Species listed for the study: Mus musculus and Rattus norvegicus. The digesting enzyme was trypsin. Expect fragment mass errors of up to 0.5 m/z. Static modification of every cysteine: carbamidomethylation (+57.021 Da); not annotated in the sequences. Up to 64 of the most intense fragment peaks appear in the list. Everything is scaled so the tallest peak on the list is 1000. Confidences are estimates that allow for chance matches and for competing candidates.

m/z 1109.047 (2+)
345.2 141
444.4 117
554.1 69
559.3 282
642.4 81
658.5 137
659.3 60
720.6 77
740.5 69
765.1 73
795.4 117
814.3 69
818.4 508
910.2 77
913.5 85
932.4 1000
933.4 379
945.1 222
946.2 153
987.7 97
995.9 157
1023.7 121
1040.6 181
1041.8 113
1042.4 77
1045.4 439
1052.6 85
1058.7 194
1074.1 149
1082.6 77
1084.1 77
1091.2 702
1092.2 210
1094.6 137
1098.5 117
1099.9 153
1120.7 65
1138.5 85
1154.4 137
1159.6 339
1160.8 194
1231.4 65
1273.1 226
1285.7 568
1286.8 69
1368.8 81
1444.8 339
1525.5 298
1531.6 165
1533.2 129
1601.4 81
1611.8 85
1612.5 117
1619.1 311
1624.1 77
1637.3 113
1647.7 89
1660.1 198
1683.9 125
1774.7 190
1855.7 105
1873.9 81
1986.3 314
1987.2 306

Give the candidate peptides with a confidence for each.
ILEENSSGDLNINCVDVLGR
Estimated confidence: 0.99
Runners-up: n/a

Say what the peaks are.
y3: 345.2
y4: 444.4
y5: 559.3
y6: 658.5
y6 13C: 659.3
y7: 818.4
y8: 932.4
y8 13C: 933.4
y18 2+: 995.9
b10-H2O: 1040.6
b10-H2O 13C: 1041.8
y9: 1045.4
y19 2+: 1052.6
b10: 1058.7
parent-H2O 2+: 1099.9
b11-H2O: 1154.4
y10: 1159.6
y10 13C: 1160.8
b12: 1285.7
b12 13C: 1286.8
y13: 1444.8
y14: 1531.6
y15: 1619.1

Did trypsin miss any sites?
None were missed.

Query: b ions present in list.
b10 and b12.